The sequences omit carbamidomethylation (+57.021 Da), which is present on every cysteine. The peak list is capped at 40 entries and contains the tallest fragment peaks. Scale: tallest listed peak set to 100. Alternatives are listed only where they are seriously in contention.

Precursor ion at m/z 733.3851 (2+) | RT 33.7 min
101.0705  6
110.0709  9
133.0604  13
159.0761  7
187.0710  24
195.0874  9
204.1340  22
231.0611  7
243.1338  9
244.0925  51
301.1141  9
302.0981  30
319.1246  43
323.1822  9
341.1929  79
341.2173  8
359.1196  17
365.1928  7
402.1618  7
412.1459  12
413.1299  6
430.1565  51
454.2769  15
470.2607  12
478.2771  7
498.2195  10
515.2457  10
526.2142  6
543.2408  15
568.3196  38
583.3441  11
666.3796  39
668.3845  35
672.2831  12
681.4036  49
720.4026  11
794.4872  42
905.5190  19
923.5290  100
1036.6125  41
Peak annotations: 204.1340 y2 | 341.1929 y3 | 454.2769 y4 | 568.3196 y5 | 681.4036 y6 | 794.4872 y7 | 923.5290 y8 | 1036.6125 y9 | 187.0710 b2 | 302.0981 b3 | 430.1565 b4 | 543.2408 b5 | 672.2831 b6 | 323.1822 y3-H2O | 905.5190 y8-H2O | 412.1459 b4-H2O | 413.1299 b4-NH3 | 526.2142 b5-NH3 | 159.0761 a2 | 402.1618 a4 | 515.2457 a5 | 195.0874 internal HG | 231.0611 internal DD | 243.1338 internal IE | 244.0925 internal DQ | 341.2173 internal IIN | 359.1196 internal DDQ | 365.1928 internal NIH | 470.2607 internal EIIN | 478.2771 internal INIH | 101.0705 Q immonium | 110.0709 H immonium
Rank 1: ADDQIEIINIHGK
Conf.: 99%
Competing matches: nothing close
Modifications: none
Formula: C63H104N18O22
Cleavages seen: 10 of 12
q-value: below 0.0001
Measured neutral mass: 1464.756 Da
Order taken from the database: A1-D2, G12-K13

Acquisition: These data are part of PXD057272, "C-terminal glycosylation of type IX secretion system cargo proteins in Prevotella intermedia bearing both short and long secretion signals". This sample is of Prevotella intermedia ATCC 25611 = DSM 20706 origin. Sample details: strain: ATCC 25611; medium: brain-heart infusion and tryptic soy broth with hemin, vitamin K and cysteine; time: 24 h growth. enzyme=trypsin. Instrument of acquisition: Orbitrap Fusion Lumos.